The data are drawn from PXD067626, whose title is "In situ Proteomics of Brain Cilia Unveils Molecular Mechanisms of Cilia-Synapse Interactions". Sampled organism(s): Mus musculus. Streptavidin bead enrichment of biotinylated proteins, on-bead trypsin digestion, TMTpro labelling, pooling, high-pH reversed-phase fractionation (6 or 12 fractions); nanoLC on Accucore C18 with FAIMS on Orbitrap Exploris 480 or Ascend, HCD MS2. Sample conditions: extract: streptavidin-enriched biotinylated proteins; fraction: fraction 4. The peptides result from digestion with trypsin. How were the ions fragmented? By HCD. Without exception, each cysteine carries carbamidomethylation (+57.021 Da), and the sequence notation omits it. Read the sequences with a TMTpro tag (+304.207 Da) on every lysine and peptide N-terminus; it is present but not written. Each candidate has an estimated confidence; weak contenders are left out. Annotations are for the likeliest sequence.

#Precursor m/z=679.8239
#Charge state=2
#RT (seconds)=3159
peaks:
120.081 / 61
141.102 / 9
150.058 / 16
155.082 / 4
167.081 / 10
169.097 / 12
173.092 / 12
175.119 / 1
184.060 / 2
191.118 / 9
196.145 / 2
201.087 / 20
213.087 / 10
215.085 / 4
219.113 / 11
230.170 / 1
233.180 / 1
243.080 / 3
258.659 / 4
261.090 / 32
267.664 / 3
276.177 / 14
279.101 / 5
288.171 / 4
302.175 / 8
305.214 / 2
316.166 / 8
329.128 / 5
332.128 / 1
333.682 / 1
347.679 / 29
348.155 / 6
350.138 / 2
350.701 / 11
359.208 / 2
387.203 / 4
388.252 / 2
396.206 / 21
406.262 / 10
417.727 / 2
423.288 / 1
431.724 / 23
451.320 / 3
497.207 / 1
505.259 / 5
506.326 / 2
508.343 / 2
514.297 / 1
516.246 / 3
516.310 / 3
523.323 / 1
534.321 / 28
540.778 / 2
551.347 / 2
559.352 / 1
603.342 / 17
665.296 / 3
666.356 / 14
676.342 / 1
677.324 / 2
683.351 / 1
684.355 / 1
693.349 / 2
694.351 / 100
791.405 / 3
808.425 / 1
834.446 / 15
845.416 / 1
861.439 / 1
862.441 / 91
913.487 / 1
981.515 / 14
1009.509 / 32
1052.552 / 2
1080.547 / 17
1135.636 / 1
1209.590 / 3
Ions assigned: {"y1+": 150.058, "y2+": 279.101, "y3+": 350.138, "y4+": 497.207, "y6+": 665.296, "b1+": 406.262, "b2+": 534.321, "b3+": 694.351, "b4+": 791.405, "b5+": 862.441, "b6+": 1009.509, "b7+": 1080.547, "b8+": 1209.590, "y2-H2O+": 261.090, "y3-H2O+": 332.128, "b2-H2O+": 516.310, "b3-H2O+": 676.342, "b3-NH3+": 677.324, "b5-NH3+": 845.416, "a2+": 506.326, "a3+": 666.356, "a5+": 834.446, "a6+": 981.515, "a7+": 1052.552, "int. PA-CO": 141.102, "int. PA": 169.097, "int. AE-CO": 173.092, "int. AF-CO": 191.118, "int. AE": 201.087, "int. AF": 219.113, "int. PAF": 316.166, "int. CPA": 329.128, "int. FAE": 348.155, "int. PAFA": 387.203, "int. PAFAE": 516.246, "Imm-F": 120.081, "intact tag": 305.214}
Interpretation: TQCPAFAEM
Probability: 99%
Chemical formula: C52[13C]7H92N12[15N]2O18S2
Calculated mass: 1357.6331 Da
Precursor mass error: +0.1 ppm
Explained intensity: 73%
Backbone bonds with an ion: 8 of 8
Protein match: HECT domain E3 ubiquitin protein ligase 4 (Hectd4, E9Q2E4)
Residues: 1017-1025
Organism: Mus musculus
Measured neutral mass: 1357.633 Da
Peptide ends: one end was not made by the enzyme